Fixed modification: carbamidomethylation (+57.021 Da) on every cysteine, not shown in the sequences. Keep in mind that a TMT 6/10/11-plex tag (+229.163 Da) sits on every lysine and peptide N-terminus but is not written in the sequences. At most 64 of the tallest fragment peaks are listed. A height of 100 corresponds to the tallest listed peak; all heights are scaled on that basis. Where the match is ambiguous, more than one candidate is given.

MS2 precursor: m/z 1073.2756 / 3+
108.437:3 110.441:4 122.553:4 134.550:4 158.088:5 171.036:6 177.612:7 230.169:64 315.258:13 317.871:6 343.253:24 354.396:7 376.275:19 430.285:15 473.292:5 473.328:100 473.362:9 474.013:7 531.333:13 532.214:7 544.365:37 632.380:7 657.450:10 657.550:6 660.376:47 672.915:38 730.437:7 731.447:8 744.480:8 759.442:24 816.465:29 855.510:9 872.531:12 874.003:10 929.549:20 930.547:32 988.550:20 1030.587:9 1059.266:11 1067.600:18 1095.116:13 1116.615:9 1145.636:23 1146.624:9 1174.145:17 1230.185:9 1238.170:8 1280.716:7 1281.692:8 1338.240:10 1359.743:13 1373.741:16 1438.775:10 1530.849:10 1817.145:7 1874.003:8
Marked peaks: 376.275 = y1 | 473.328 = y2 | 544.365 = y3 | 657.450 = y4 | 744.480 = y5 | 872.531 = y6 | 672.915 = y8(2+) | 874.003 = y12(2+) | 930.547 = y13(2+) | 1230.185 = y19(2+) | 343.253 = b1 | 430.285 = b2 | 531.333 = b3 | 660.376 = b4 | 759.442 = b5 | 816.465 = b6 | 929.549 = b7 | 1030.587 = b8 | 1874.003 = b16 | 855.510 = y6-NH3 | 315.258 = a1 | 632.380 = a4 | 731.447 = a5 | 1067.600 = prec-NH3(3+) | 473.292 = int(DK) | 230.169 = tag ion
Call: ISTEVGITNVDLSTVDKDQSIAPK (confidence 99%)
PTMs: only the fixed ones
Monoisotopic mass: 3216.8062 Da
Precursor error: -0.4 ppm
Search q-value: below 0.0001
Source protein: Dolichyl-diphosphooligosaccharide--protein glycosyltransferase subunit 2 (RPN2, A0ABI8AH34)
Protein positions: 411-434
Organism: Felis catus
Residues whose order the peaks leave open: N9-D11, S13-D16, K17-D18

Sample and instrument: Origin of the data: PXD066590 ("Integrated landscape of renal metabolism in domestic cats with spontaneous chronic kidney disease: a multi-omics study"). The origin of the sample is Felis catus. The proteins had been digested by trypsin. Data were collected on Orbitrap Fusion Lumos.